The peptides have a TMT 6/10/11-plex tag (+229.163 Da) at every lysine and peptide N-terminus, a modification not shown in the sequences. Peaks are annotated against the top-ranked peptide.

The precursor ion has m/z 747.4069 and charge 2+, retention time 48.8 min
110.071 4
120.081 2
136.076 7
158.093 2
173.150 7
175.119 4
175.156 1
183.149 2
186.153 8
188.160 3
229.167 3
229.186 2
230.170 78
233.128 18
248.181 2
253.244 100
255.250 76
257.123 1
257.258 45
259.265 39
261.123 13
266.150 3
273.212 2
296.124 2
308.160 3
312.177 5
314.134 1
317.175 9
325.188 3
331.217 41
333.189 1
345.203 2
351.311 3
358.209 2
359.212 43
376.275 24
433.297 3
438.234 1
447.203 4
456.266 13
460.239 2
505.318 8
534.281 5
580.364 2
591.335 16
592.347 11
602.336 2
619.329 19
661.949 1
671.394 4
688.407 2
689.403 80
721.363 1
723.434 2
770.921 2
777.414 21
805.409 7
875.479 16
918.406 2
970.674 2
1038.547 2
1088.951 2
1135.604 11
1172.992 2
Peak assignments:
689.403	y4
230.170	cleaved tag
359.212	b1
331.217	a1
376.275	y1
777.414	a4
619.329	b3
591.335	a3
875.479	y5
456.266	b2
592.347	y3
1135.604	y7
505.318	y2
136.076	Imm-Y
805.409	b4
447.203	internal-PYW
671.394	y4-H2O
1038.547	y6
345.203	y4²⁺
296.124	internal-PSE-H2O
314.134	internal-PSE
First choice: EPYWPSEK (prob. 99%)
PTMs: only the fixed ones
Calculated mass: 1492.7968 Da
Error: +1.7 ppm
Backbone bonds with an ion: 7 of 7
Neutral mass: 1492.799 Da

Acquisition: Origin (species): Lathyrus oleraceus subsp. oleraceus. Sample details: material: seed protein isolate. Peptides were produced with trypsin as the protease. Data acquired on Q Exactive.